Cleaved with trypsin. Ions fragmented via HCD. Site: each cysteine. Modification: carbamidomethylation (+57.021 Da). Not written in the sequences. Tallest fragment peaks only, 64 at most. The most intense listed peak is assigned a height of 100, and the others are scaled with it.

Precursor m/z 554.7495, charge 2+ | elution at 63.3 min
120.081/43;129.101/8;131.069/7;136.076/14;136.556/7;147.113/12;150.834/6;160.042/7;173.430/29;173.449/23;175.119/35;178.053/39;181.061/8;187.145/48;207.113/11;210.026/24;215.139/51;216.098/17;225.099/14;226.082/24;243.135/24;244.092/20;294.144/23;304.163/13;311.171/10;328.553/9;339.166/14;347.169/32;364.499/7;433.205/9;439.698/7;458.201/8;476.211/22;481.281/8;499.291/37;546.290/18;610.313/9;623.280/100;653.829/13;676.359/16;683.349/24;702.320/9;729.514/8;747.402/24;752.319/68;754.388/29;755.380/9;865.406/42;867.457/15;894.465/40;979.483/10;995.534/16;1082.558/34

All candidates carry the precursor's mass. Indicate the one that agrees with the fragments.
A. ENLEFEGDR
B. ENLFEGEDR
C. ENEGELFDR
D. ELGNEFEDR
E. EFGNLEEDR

A = ENLEFEGDR. b and y ions matched in the spectrum: 8 for A, 6 for B, 4 for C, 2 for D and 1 for E.

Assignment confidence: 0.99
Peak annotations:
* 120.081 = immonium F
* 175.119 = y1
* 216.098 = a2
* 226.082 = b2-H2O
* 244.092 = b2
* 339.166 = b3-H2O
* 347.169 = y3
* 433.205 = y7++
* 458.201 = y4-H2O
* 476.211 = y4
* 623.280 = y5
* 752.319 = y6
* 865.406 = y7